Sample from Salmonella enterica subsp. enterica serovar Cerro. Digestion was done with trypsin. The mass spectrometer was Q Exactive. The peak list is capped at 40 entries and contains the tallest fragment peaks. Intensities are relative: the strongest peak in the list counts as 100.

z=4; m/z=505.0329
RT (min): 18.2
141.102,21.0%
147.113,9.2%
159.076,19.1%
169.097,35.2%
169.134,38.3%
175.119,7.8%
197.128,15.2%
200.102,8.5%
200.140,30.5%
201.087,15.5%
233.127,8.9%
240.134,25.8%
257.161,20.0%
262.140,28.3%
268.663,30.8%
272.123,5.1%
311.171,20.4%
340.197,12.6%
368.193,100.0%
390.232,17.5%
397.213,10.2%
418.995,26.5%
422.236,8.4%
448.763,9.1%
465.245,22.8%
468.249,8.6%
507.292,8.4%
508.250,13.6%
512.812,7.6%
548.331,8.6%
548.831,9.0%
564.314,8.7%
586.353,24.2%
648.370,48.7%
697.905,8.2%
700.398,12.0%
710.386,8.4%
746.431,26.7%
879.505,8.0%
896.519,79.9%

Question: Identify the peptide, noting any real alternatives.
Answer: GTPAAQPVAEAKPVNPVKDK - 99%

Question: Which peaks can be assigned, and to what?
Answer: internal PAAQ at 368.193; y8 at 896.519; y12++ at 648.370; y2 at 262.140; y14++ at 746.431; internal PAA at 240.134; y5 at 586.353; internal PAAQP at 465.245; internal PVN at 311.171; b2 at 159.076; y3 at 390.232; b6-H2O at 508.250; y6 at 700.398; y1 at 147.113; y8++ at 448.763; y10++ isotope at 548.831; y16+++ at 564.314; y10++ at 548.331; internal PVNPV at 507.292; y13++ at 697.905; y9++ at 512.812; internal AEA at 272.123

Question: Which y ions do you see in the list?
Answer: y1, y2, y3, y5, y6, y8, y9, y10, y12, y13, y14 and y16.